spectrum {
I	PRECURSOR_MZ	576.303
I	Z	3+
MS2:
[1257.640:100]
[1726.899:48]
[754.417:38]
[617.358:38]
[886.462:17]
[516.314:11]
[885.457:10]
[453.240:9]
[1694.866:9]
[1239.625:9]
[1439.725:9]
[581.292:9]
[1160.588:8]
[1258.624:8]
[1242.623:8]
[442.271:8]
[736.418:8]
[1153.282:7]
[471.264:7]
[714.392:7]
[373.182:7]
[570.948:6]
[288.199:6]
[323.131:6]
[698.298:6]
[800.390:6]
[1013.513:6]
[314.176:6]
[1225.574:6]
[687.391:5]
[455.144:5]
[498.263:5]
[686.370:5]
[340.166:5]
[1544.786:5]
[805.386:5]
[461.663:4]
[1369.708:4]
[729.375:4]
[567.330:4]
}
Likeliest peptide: KNNIPFQMHTVELR (confidence 99%)
Elemental formula: C76H123N23O21S; Monoisotopic mass: 1725.8985 Da; Matched intensity: 68%; Bond coverage: 8 of 13; From protein: Glutathione S-transferase theta-1 (Gstt1, Q64471); Position in protein: 23-36; Observed mass: 1725.887 Da
Ion assignments:
y2+	288.199
b3-NH3+	340.166
b4-NH3+	453.240
y8-H2O++	498.263
y4+	516.314
b5+	567.330
y5+	617.358
b6+	714.392
y6-H2O+	736.418
y6+	754.417
y7+	885.457
y8+	1013.513
y9+	1160.588
y10-H2O+	1239.625
y10+	1257.640
b12+	1439.725
precursor+	1726.899

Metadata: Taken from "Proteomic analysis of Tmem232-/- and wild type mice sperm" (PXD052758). The biological material was derived from Mus musculus. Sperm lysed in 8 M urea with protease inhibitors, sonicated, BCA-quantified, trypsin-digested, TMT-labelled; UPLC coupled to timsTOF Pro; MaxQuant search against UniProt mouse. Sample conditions: material: sperm from caudal epididymis; time: 8 weeks old; multiplexed genotypes: Tmem232 knockout and wild type. For digestion, trypsin was used. Data acquired on timsTOF Pro. Fragment peaks have been charge-reduced to 1+ wherever their charge could be determined.